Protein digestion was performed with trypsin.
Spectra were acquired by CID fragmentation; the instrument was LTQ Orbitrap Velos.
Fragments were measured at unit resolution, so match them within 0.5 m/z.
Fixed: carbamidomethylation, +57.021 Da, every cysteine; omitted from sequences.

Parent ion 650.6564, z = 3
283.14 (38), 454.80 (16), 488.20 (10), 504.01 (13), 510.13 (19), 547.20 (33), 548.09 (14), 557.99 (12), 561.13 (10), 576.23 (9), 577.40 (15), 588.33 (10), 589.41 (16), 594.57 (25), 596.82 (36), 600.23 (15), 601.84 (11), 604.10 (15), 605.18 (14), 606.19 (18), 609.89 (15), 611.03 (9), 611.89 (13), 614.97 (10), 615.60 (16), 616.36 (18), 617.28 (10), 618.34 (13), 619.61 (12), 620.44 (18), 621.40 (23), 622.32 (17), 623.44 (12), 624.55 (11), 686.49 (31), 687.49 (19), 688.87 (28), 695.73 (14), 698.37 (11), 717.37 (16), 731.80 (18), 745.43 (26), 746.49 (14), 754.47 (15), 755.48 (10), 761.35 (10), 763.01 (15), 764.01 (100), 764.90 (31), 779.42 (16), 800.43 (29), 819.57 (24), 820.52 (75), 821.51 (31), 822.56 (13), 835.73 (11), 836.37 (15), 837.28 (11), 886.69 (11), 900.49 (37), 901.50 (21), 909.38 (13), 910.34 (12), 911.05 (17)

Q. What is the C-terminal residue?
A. Lysine, written K.

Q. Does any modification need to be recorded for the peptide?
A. Yes (a heavy SILAC label on R10 and a SILAC label on K15).

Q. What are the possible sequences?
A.
  YFLHQSHEER[Label:13C(6)]EHAEK[Label:2H(4)]	0.99

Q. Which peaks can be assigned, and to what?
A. a2 283.14; y7^2+ 454.80; y4 488.20; b4 561.13; b11^2+ 731.80; y12^2+ 764.01; y6 779.42; b12^2+ 800.43; y13^2+ 820.52; b14^2+ 900.49